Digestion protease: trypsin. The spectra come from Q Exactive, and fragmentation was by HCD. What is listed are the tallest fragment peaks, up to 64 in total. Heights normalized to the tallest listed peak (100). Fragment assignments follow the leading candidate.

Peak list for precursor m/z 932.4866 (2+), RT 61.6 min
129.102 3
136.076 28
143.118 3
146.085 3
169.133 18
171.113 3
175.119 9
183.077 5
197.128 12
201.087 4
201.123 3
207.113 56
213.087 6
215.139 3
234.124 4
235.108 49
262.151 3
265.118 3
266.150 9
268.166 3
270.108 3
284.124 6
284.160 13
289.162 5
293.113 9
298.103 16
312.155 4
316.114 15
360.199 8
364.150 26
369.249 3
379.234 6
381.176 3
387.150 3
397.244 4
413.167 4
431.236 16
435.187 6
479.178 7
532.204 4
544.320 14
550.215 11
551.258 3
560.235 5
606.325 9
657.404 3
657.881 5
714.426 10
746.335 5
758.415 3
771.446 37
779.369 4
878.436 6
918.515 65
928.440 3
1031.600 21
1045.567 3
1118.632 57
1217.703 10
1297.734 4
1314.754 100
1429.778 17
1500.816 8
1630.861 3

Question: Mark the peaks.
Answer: 175.119 y1, 289.162 y2, 360.199 y3, 431.236 y4, 544.320 y5, 657.404 y6, 714.426 y7, 771.446 y8, 918.515 y9, 1031.600 y10, 1118.632 y11, 1217.703 y12, 1314.754 y13, 657.881 y13^2+, 1429.778 y14, 1500.816 y15, 235.108 b2, 364.150 b3, 435.187 b4, 550.215 b5, 746.335 b7, 1297.734 y13-NH3, 532.204 b5-H2O, 928.440 b9-H2O, 207.113 a2, 143.118 int. GI-CO, 169.133 int. PV-CO, 171.113 int. GI, 183.077 int. EA-H2O, 197.128 int. PV, 201.087 int. EA, 201.123 int. SI, 213.087 int. DP, 265.118 int. YE-CO, 266.150 int. PVS-H2O, 284.124 int. ADP, 284.160 int. PVS, 293.113 int. YE, 298.103 int. EAD-H2O, 312.155 int. DPV, 316.114 int. EAD, 369.249 int. IIAA, 397.244 int. PVSI, 413.167 int. EADP, 479.178 int. YEAD, 136.076 immonium Y

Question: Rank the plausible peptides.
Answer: {"AYEADPVSIFGGIIAANR": "99%"}

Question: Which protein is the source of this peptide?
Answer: Bifunctional purine biosynthesis protein PurH (purH, A3DEU9, Acetivibrio thermocellus), residues 294 to 311.

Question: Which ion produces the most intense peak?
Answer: m/z 1314.754 represents y13, namely the last 13 residues (PVSIFGGIIAANR), charge 1+.